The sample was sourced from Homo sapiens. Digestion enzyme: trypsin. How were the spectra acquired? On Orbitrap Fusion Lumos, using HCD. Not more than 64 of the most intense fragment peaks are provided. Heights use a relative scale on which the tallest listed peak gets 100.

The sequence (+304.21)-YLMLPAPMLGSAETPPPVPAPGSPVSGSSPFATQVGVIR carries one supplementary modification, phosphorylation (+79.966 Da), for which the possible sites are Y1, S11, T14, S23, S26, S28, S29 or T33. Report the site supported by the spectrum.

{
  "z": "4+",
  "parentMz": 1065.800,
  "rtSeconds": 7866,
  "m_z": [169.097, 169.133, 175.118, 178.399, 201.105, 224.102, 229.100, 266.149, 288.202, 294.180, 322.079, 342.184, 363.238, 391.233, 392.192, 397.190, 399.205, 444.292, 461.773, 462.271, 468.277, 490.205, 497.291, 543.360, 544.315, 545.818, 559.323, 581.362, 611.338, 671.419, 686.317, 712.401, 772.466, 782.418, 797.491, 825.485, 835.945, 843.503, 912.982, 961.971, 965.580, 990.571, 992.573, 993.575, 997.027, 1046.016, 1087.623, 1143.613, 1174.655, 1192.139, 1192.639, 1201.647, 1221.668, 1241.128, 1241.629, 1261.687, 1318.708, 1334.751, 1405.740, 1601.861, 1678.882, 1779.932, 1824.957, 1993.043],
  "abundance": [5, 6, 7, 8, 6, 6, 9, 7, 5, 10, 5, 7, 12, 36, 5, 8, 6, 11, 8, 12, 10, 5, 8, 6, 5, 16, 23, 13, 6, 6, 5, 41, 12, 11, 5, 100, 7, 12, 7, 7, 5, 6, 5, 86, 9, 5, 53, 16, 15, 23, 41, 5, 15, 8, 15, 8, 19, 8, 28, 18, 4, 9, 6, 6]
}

Putting the modification on S23 matches y14+ at 1405.740 and y16+ at 1601.861; putting it on S26 does not. S23, not S28, is consistent with y13+ at 1318.708, y14+ at 1405.740 and y16+ at 1601.861. On the basis of y13+ at 1318.708, y14+ at 1405.740 and y16+ at 1601.861, the site that fits is S23, not S29. Assigned site S23: (+304.21)-YLMLPAPMLGSAETPPPVPAPGS(+79.97)PVSGSSPFATQVGVIR.

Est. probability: 99%
Annotated peaks: int PA (169.097), y1+ (175.118), int PM-CO (201.105), int PM (229.100), int PAP (266.149), y2+ (288.202), int PPV (294.180), int PGS(+79.97) (322.079), int MLP (342.184), int PPPV (391.233), int PAPM (397.190), int PMLG (399.205), y4+ (444.292), int PPVPA (462.271), b1+ (468.277), y5+ (543.360), y10++ (544.315), int PPPVPA (559.323), b2+ (581.362), y6+ (671.419), b3+ (712.401), y7+ (772.466), a4+ (797.491), b4+ (825.485), y17-H3PO4++ (835.945), y8+ (843.503), y19-H3PO4++ (912.982), y19++ (961.971), a6+ (965.580), y9+ (990.571), b6+ (993.575), y21-H3PO4++ (997.027), y21++ (1046.016), y10+ (1087.623), y24-H3PO4++ (1143.613), y11+ (1174.655), y25-H3PO4++ (1192.139), y25-H3PO4++ iso1 (1192.639), b8+ (1221.668), y25++ (1241.128), y25++ iso1 (1241.629), y12+ (1261.687), y13+ (1318.708), b9+ (1334.751), y14+ (1405.740), y16+ (1601.861), b13+ (1678.882), b14+ (1779.932), y19-H3PO4+ (1824.957), y21-H3PO4+ (1993.043)